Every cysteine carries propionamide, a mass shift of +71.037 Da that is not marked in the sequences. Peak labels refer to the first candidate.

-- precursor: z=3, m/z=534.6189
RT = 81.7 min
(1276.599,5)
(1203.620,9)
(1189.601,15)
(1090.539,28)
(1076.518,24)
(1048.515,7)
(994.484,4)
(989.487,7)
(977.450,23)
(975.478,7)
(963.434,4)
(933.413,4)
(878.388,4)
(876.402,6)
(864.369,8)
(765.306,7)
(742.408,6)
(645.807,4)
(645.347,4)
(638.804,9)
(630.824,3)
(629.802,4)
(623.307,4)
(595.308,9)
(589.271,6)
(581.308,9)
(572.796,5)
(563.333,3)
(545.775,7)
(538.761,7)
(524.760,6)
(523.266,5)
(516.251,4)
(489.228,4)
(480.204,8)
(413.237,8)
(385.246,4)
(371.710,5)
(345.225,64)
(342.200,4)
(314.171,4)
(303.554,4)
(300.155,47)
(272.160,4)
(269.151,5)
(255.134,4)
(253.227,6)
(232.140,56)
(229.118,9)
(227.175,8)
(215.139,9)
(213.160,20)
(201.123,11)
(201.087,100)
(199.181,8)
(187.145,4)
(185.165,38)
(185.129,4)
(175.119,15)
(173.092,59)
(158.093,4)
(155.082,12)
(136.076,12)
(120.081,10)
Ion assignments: none
Sequence: unknown
Neutral mass: 1600.835 Da

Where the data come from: Taxon: Bos taurus. Sample conditions: strain: German Holstein; material: kidney cortex and medulla; medium: total mixed ration, 15% crude protein. Enzymatic digestion was performed using trypsin. MS/MS acquired on Q Exactive HF.